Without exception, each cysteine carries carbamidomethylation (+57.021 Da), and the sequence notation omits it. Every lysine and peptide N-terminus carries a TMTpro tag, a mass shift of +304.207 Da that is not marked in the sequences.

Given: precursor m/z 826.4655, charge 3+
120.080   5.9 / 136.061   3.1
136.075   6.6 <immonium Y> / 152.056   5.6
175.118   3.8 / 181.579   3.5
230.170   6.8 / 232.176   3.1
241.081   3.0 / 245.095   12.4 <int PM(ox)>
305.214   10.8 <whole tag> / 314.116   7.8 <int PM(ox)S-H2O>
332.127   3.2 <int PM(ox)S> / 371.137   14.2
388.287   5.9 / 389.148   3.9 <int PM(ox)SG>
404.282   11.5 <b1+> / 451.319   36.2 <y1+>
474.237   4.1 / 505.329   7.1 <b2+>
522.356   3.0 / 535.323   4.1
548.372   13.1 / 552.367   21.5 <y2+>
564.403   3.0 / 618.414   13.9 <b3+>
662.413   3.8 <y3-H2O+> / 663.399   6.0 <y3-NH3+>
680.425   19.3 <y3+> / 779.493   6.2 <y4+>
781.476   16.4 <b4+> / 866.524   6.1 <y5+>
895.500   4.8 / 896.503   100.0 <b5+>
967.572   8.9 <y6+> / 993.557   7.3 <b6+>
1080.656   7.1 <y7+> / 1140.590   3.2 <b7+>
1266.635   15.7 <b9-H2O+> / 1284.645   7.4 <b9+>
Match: VTLYDPM(ox)SGILTSVQTK [99%]
Elemental formula: C98[13C]14H187N21[15N]4O34S | Calculated mass: 2476.3744 Da | Error: +0.1 ppm | Bonds covered: 15 of 16 | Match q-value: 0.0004 | Protein's organism: Mus musculus | Observed mass: 2476.375 Da

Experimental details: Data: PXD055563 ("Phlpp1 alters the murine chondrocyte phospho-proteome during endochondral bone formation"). The sample is from Mus musculus. The sample: material: chondrocytes; extract: phosphopeptide enriched (Fe-NTA); fraction: 07. The protease used was trypsin. Data were collected on Orbitrap Fusion Lumos.